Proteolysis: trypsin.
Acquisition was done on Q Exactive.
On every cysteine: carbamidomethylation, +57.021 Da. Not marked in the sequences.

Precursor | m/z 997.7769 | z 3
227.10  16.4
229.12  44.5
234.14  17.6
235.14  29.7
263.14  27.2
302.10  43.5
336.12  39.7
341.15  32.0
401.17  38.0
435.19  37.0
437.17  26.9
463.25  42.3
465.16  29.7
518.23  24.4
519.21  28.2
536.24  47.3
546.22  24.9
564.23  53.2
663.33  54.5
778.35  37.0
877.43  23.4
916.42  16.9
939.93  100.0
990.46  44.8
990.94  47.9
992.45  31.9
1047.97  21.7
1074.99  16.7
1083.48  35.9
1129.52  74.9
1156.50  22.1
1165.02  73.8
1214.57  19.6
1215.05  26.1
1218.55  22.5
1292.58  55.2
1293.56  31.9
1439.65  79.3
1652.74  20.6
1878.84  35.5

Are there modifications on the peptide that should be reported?
No modifications to list.

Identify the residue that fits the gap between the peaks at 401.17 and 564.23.
For a gap of 163.06, the match is tyrosine (Y), with residue mass 163.06.

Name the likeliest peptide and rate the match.
* VEGDYVYADTPENVFYHDVDAETQSK	99%

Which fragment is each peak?
m/z 234.14: y2
m/z 463.25: y4
m/z 663.33: y6
m/z 778.35: y7
m/z 877.43: y8
m/z 992.45: y9
m/z 1129.52: y10
m/z 1292.58: y11
m/z 1439.65: y12
m/z 1652.74: y14
m/z 1878.84: y16
m/z 939.93: y16(2+)
m/z 990.46: y17(2+)
m/z 1047.97: y18(2+)
m/z 1083.48: y19(2+)
m/z 1214.57: y21(2+)
m/z 229.12: b2
m/z 401.17: b4
m/z 564.23: b5
m/z 1165.02: b20(2+)
m/z 1074.99: y19-17(2+)
m/z 546.22: b5-18
m/z 1156.50: b20-17(2+)
m/z 536.24: a5
m/z 227.10: int(PE)
m/z 235.14: int(YV-28)
m/z 263.14: int(YV)
m/z 302.10: int(EGD)
m/z 336.12: int(GDY)
m/z 341.15: int(PEN)
m/z 435.19: int(GDYV)
m/z 465.16: int(EGDY)

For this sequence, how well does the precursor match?
Taking 997.7771 as the calculated m/z, the error equals -0.2 ppm.

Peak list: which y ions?
y2, y4, y6, y7, y8, y9, y10, y11, y12, y14, y16, y17, y18, y19 and y21.

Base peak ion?
m/z 939.93 is identified as y16(2+), representing the last 16 residues (PENVFYHDVDAETQSK), charge 2+.